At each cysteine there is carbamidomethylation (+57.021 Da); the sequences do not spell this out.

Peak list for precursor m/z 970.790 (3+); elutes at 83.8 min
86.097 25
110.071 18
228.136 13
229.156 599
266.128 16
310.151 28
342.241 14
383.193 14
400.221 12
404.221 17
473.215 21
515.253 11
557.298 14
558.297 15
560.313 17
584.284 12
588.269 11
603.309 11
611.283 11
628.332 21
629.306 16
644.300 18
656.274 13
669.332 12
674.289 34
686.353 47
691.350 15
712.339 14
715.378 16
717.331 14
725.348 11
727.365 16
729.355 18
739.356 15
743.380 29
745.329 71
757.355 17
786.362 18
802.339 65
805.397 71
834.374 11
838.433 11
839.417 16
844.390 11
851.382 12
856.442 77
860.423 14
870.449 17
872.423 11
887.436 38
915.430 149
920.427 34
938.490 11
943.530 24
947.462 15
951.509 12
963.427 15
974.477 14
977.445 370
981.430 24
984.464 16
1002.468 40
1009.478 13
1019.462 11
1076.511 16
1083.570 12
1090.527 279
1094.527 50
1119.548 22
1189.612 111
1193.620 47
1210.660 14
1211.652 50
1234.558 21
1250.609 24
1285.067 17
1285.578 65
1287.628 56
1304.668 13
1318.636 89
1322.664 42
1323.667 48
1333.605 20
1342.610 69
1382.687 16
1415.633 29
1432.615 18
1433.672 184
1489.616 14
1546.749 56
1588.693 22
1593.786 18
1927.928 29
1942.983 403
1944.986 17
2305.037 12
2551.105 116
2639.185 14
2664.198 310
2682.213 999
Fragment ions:
ion	m/z
immonium L/I	86.097
immonium H	110.071
y(2)+	229.156
b(3)+	310.151
y(3)+	342.241
b(4)+	473.215
b(6)-H2O+	656.274
b(6)+	674.289
a(7)+	717.331
b(7)+	745.329
b(8)+	802.339
a(9)+	887.436
b(9)+	915.430
y(8)+	943.530
a(10)+	974.477
b(10)-H2O+	984.464
b(10)+	1002.468
y(10)+	1193.620
b(23)++	1234.558
b(24)++	1285.067
y(11)-H2O+	1304.668
y(11)+	1322.664
y(11)+ isotope	1323.667
b(14)+	1432.615
b(15)+	1489.616
b(16)+	1588.693
y(14)+	1593.786
b(22)+	2305.037
b(24)-H2O+	2551.105
b(25)-H2O+	2664.198
b(25)+	2682.213
Assignment: ATHYSNAGISSNNDGVESYSLHYTLPL
Confidence: secure
Modified residues: none; Theoretical neutral mass: 2909.3468 Da; Explained intensity: 50%; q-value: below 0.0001; Measured neutral mass: 2909.348 Da

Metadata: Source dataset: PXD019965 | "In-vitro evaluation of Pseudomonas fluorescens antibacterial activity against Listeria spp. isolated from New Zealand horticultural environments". Sample organism: Pseudomonas fluorescens. Enzyme used for proteolysis: trypsin. Instrument for these spectra: TripleTOF 6600.